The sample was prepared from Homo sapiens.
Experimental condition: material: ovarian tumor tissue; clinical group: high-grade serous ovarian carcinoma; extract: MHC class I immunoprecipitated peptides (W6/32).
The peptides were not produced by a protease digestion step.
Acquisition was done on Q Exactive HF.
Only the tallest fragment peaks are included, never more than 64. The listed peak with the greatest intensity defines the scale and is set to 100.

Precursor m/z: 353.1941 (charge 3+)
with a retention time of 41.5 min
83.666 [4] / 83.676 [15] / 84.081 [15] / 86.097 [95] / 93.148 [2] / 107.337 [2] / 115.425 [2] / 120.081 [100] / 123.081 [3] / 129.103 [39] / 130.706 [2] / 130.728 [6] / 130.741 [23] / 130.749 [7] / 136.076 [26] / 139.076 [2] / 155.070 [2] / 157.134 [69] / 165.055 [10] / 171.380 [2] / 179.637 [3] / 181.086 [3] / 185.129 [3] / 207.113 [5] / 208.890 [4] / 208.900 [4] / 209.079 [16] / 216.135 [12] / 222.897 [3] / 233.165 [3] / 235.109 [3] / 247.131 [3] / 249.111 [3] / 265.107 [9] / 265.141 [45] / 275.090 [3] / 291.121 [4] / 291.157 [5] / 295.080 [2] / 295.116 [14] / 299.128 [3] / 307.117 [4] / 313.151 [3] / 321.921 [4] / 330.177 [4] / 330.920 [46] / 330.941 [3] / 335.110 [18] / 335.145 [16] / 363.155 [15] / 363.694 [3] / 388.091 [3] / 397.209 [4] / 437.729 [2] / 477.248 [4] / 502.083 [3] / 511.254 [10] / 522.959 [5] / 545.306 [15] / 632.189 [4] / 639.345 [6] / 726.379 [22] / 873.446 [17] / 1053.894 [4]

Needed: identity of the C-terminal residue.
Tyrosine, written Y.

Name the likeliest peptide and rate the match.
#1 AIFSKNSKY [99%]

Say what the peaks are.
imm. F (120.08); imm. L/I (86.10); a2 (157.13); imm. Y (136.08); y6 (726.38); y7 (873.45); imm. K-17 (84.08); int(SK) (216.14); y4 (511.25); y5 (639.35); int(FS-28) (207.11); int(FSKN) (477.25); int(SKN) (330.18); y3 (397.21); b2 (185.13); int(FS) (235.11); y6^2 (363.69)